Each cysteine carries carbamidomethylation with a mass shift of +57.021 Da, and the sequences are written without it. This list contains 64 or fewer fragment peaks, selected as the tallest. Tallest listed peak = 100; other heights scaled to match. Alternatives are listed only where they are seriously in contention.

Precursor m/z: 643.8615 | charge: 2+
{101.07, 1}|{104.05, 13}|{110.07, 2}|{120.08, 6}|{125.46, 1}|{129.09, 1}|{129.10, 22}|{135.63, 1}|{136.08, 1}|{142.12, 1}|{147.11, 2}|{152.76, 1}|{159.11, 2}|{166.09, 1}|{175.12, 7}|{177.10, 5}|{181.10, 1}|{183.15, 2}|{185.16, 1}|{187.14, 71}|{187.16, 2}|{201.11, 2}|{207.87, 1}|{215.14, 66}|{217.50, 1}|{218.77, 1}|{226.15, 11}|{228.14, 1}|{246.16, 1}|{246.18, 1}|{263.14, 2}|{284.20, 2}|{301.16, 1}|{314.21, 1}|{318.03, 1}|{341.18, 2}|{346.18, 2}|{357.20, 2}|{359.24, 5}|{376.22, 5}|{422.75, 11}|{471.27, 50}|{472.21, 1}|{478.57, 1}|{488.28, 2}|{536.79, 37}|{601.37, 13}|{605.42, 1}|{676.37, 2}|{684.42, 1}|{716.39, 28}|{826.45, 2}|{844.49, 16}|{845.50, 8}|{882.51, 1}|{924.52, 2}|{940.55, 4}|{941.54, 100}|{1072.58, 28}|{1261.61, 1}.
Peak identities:
immonium M 104.05
y1 175.12
a2 187.14
b2 215.14
int(PK) 226.15
y2 246.16
int(PKD) 341.18
b3 346.18
int(MPK) 357.20
y3 359.24
y7++ 422.75
y8++ 471.27
y4 488.28
y9++ 536.79
y5 601.37
y6 716.39
y7 844.49
y8-NH3 924.52
y8 941.54
y9 1072.58
Proposed peptides:
1. TIMPKDIQ[Deamidated]LAR (confidence 99%)
Formula: C56H99N15O17S | Mass error: +1.6 ppm | Matched intensity: 83% | Bond coverage: 9 of 10

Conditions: The sample analysed here came from Homo sapiens. Conditions of this sample: strain: SUP-B15; material: cells; extract: HLA class I bound peptides (immunoprecipitation); method: Q Exactive. The fragmentation method was HCD.